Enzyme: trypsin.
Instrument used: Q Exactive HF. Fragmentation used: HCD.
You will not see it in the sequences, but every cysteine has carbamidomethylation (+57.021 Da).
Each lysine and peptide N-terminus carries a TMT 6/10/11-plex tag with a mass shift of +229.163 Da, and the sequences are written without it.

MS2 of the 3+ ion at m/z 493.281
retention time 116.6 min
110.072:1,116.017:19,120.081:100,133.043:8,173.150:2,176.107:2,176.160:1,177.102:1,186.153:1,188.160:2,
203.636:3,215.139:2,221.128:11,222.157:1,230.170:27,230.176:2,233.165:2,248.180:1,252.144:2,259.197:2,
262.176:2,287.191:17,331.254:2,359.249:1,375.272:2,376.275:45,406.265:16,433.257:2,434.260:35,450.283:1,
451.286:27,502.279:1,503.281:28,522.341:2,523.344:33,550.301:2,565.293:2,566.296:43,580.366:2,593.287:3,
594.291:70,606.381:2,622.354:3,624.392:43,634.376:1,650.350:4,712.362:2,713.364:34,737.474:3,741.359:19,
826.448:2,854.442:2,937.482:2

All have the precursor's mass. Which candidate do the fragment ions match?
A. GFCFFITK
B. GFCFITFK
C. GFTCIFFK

GFCFITFK, option B.

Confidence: 99%
Ions assigned: imm(F) 120.081, b(3) 594.291, y(1) 376.275, y(3) 624.392, a(3) 566.296, b(2) 434.260, a(4) 713.364, y(2) 523.344, tag ion 230.170, b(4) 741.359, b(1) 287.191, a(2) 406.265, imm(C(cam)) 133.043, y(4) 737.474, internal IT 215.139, b(6)-H2O 937.482, a(5) 826.448, b(5) 854.442, a(1) 259.197, y(3)-H2O 606.381, y(2)++ 262.176, y(1)-NH3 359.249